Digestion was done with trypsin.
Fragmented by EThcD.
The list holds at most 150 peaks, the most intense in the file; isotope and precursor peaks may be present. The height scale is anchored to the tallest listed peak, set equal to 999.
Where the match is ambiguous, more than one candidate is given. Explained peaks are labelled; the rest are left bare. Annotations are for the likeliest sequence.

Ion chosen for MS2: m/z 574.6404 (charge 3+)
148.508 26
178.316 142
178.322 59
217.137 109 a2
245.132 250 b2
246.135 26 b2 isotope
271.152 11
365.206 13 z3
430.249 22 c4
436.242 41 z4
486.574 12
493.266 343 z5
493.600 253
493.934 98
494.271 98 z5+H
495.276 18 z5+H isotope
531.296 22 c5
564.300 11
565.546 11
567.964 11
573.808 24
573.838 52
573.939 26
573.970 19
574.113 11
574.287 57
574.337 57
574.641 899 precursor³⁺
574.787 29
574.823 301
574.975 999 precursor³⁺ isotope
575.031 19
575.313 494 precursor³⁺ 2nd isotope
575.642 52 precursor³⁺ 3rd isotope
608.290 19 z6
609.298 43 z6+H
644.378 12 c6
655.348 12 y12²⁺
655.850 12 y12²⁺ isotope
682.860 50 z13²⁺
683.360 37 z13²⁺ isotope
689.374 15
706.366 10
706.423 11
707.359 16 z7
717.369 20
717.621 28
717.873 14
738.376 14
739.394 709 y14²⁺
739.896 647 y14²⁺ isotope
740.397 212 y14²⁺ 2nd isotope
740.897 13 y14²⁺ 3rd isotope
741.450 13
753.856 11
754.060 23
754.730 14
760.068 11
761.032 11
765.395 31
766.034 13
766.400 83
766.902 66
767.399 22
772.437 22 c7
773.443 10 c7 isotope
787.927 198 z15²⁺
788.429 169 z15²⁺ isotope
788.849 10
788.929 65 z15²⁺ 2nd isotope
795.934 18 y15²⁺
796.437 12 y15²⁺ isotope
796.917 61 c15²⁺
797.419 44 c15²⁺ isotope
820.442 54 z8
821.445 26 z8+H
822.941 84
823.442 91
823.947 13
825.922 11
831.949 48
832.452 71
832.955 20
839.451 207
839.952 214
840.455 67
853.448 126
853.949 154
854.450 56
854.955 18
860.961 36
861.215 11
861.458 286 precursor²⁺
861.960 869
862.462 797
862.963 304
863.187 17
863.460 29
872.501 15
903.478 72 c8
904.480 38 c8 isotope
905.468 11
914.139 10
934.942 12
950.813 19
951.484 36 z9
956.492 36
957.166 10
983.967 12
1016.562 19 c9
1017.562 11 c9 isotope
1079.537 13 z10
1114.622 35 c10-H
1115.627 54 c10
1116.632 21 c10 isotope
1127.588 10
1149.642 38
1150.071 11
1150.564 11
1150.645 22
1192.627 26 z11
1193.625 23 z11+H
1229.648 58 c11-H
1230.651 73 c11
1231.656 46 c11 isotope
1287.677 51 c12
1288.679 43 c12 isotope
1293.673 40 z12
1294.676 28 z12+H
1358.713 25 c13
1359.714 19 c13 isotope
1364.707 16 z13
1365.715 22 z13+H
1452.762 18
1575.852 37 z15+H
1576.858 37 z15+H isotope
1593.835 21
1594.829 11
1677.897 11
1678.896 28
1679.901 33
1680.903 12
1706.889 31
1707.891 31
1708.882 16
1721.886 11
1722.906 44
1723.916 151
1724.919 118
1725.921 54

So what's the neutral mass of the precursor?
Neutral mass: 1720.899 Da; formula: (m/z − 1.00728) × 3.

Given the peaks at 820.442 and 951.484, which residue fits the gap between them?
Gap of 131.042 observed, consistent with residue mass 131.040 for methionine (M).

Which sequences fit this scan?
{"MLPATLQMIVDGAHPK": "confident"}

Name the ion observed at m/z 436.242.
The ion observed at m/z 436.242 is z4. It represents the last 4 residues (AHPK), charge 1+.

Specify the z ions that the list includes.
z3, z4, z5, z6, z7, z8, z9, z10, z11, z12, z13 and z15.